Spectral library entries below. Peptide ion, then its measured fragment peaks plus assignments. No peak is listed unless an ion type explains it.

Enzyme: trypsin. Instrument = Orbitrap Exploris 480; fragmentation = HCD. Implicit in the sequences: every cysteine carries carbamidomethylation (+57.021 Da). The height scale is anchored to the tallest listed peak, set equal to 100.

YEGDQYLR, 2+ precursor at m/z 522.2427
'136.076','100'(Y immonium) '175.119','13'(y1) '265.118','34'(a2) '288.203','4'(y2) '293.113','8'(b2) '301.114','4'(int(GDQ)) '451.268','4'(y3) '562.298','3'(y4-NH3) '579.325','19'(y4) '694.351','4'(y5)
'751.373','59'(y6) '862.404','6'(y7-H2O) '880.415','26'(y7)
Certainty: 99%

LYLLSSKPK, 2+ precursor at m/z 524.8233
'129.102','100'(y1-H2O) '130.086','26'(y1-NH3) '136.076','79'(Y immonium) '147.113','38'(y1) '244.165','26'(y2) '249.160','52'(a2) '277.154','39'(b2) '546.322','23'(y5) '659.413','20'(y6) '772.496','21'(y7)
Certainty: 99%